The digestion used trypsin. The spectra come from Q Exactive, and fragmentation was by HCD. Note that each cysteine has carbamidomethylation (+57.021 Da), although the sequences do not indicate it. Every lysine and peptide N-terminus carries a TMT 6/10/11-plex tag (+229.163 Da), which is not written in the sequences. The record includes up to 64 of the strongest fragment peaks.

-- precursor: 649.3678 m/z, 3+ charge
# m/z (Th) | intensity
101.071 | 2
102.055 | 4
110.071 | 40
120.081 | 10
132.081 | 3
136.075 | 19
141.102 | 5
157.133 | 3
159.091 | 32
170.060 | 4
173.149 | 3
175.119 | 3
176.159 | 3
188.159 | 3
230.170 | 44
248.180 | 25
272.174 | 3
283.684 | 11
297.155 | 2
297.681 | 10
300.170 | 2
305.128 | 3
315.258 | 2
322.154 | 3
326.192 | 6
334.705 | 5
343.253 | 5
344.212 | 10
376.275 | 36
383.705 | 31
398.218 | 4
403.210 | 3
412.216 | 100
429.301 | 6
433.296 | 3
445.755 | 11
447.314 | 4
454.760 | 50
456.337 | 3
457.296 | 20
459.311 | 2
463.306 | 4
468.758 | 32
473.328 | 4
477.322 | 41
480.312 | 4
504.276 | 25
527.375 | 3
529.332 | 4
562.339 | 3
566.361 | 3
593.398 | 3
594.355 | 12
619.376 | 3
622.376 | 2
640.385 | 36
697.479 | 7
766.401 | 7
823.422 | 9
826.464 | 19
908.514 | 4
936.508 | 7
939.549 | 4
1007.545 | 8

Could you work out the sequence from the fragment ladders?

The precursor has m/z 649.3678 and charge 3+, which gives a neutral mass of 1945.082 Da.

y ions: C-terminus first, starting mass water plus a proton (19.018):
y1 376.275: +357.257 = K(+229.16)
y2 477.322: +101.047 = T
y3 640.385: +163.063 = Y
y4 826.464: +186.079 = W
y5 939.549: +113.085 = L/I
Delta (MH+ - last y): 1006.54 = a gap, left open

b ions in order from the N-terminus, measured from a proton (1.007):
b1 344.212: +343.205 = N with the terminal +229.16
b2 457.296: +113.084 = L/I
b3 594.355: +137.059 = H
b5 766.401: +172.046 = possibly D + G
b6 823.422: +57.021 = G
b7 936.508: +113.086 = L/I
b8 1007.545: +71.037 = A

These singly charged ions give only part of the sequence: NLH<gap 172.046>GLALWYTK. L is written for L/I.

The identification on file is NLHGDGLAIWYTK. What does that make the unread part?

GD accounts for the 172.046 gap (calc. 172.048).
Peptide mass: 1945.083 Da (calculated).

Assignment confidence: 99%
Annotated peaks: {"b6^2": 412.22, "intact tag": 230.17, "y2": 477.32, "imm. H": 110.07, "y1": 376.28, "y3": 640.39, "b7^2": 468.76, "imm. W": 159.09, "b5^2": 383.71, "b8^2": 504.28, "b2": 457.30, "y4": 826.46, "imm. Y": 136.08, "b3": 594.36, "b3^2": 297.68, "b1": 344.21, "b6": 823.42, "b8": 1007.55, "b7": 936.51, "b5": 766.40, "b4^2": 326.19, "a2": 429.30, "a7": 908.51, "y5": 939.55, "a3": 566.36, "int IW-CO": 272.17, "b6-H2O^2": 403.21, "y7^2": 562.34, "y3-H2O": 622.38, "y2-H2O": 459.31, "int IW": 300.17}